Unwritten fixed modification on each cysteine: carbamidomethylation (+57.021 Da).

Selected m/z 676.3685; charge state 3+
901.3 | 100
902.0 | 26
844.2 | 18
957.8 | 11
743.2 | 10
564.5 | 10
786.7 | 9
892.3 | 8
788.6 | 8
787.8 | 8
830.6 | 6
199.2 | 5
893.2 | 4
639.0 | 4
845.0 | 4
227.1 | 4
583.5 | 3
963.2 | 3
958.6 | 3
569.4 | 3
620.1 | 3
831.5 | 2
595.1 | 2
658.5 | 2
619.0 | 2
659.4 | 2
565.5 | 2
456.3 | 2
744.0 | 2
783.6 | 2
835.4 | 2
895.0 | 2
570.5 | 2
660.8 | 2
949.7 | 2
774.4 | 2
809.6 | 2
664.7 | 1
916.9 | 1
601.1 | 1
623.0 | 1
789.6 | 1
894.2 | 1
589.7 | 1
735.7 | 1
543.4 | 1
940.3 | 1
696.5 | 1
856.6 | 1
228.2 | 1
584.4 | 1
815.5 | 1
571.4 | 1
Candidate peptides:
1. ILNDSFTAENLLITHGLR	0.99
Calculated monoisotopic mass: 2026.0847 Da | Precursor error: -0.5 ppm | Backbone bonds with an ion: 6 of 17
Peak assignments: 199.2 a2 | 227.1 b2 | 456.3 b4 | 619.0 y11^2 | 743.2 y13^2 | 786.7 y14^2 | 844.2 y15^2 | 892.3 y16-H2O^2 or y16-NH3^2 | 901.3 y16^2 | 957.8 y17^2

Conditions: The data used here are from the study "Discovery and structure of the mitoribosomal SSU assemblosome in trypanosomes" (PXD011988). Species: Trypanosoma brucei brucei TREU927. Recorded for this sample: strain: TREU927; material: affinity-purified mitoribosomal small subunit assembly intermediate. Enzyme used for proteolysis: trypsin. Tandem mass spectra were obtained on LTQ Orbitrap Elite. Low-resolution MS/MS; allow 0.5 m/z on fragment masses.